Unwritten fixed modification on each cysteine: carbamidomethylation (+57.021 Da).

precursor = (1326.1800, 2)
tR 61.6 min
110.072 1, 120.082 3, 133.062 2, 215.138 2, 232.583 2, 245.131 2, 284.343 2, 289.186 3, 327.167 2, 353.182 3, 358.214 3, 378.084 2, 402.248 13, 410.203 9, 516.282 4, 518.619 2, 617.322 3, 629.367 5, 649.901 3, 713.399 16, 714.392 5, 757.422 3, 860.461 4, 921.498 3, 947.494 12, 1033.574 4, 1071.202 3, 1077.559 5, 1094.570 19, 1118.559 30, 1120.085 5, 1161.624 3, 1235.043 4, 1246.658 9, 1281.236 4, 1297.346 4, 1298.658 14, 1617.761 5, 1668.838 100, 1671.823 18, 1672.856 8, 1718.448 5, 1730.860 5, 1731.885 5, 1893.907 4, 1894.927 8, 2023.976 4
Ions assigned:
402.248: y3 +NLR
713.399: y6 +PVD
860.461: y7 +F
947.494: y8 +S
1094.570: y9 +F
1298.658: y11 +GF
1668.838: y14 +EIQ
215.138: b2 +IT
1161.624: b10-CH4SO
245.131: FP internal
110.072: imm H
120.082: imm F
Peptide matches:
#1 ITM[Oxidation]DLHQKEIQGFFSFPVDNLR | 90%
Modifications: oxidation on M3
Elemental formula: C120H183N31O35S
Calculated mass: 2650.3214 Da
Protein's organism: Homo sapiens
Precursor neutral mass: 2650.345 Da

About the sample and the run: Origin (species): Homo sapiens. MS/MS fragmentation: HCD.